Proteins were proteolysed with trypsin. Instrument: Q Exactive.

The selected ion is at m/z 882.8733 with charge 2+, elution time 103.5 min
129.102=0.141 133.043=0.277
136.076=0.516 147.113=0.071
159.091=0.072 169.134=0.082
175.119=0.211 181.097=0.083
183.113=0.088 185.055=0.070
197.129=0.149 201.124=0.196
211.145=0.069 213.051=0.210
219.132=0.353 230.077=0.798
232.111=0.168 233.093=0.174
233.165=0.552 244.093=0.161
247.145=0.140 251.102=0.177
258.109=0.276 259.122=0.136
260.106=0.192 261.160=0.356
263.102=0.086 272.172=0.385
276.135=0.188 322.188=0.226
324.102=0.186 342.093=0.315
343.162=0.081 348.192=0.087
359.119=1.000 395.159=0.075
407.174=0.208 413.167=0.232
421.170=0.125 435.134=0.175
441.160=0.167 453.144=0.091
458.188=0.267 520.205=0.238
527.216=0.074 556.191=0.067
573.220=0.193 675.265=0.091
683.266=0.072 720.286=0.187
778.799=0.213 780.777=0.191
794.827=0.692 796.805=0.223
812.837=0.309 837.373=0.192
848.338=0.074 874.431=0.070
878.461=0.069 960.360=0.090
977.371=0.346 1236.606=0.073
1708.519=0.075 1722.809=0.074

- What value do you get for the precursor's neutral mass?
  1763.732 Da = 2 × (m/z − 1.00728).

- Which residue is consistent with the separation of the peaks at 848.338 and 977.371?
  It works out to 129.033, which fits glutamate (E) (residue mass 129.043).

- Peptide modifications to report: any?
  The answer is yes: carbamidomethylation on C10.

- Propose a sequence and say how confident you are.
  DNEVDFQEYC[Carbamidomethyl]VFLS - 0.99

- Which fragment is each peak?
  y(2) 219.13, b(2) 230.08, b(3) 359.12, b(4) 458.19, b(5) 573.22, b(6) 720.29, b(7) 848.34, b(8) 977.37, y(2)-H2O 201.12, y(3)-H2O 348.19, b(2)-NH3 213.05, b(3)-NH3 342.09, b(4)-NH3 441.16, b(5)-NH3 556.19, b(8)-NH3 960.36, NEV internal 343.16, C[Carbamidomethyl]VF internal 407.17, QEY internal 421.17, EYC[Carbamidomethyl]-H2O internal 435.13, EYC[Carbamidomethyl] internal 453.14, DFQE internal 520.21, immonium C(cam) 133.04, immonium Y 136.08